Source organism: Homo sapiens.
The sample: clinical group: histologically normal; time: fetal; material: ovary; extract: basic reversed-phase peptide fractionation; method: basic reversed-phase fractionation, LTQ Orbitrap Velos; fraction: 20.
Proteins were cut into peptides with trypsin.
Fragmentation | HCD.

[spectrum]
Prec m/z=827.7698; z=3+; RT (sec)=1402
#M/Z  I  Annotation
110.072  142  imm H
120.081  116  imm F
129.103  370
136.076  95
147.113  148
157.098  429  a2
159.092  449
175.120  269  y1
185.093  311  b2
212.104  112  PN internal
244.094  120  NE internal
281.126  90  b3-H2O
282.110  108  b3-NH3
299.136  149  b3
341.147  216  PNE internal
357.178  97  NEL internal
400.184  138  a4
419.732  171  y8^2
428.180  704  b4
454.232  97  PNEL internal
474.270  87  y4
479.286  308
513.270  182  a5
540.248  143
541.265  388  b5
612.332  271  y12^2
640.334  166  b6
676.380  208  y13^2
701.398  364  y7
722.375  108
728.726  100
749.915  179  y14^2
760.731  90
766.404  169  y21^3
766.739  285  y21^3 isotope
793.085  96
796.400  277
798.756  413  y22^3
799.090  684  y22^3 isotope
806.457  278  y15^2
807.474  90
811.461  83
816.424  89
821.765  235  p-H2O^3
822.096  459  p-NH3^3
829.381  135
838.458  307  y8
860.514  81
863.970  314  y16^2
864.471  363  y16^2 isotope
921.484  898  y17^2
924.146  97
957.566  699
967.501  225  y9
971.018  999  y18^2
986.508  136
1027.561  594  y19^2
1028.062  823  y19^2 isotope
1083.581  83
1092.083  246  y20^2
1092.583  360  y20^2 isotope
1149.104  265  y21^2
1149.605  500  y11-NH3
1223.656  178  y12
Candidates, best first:
- SPNELVDDLFKGAKEHGAVAVER	99%
Modified residues: none
Formula: C108H173N31O36
Calculated monoisotopic mass: 2480.2660 Da
Mass error: +8.7 ppm
Share of listed intensity explained: 79%
Protein match: NSFL1 cofactor p47 (NSFL1C, Q9UNZ2)
Measured neutral mass: 2480.288 Da
Order taken from the database: G12-K14, G17-V19, A20-E22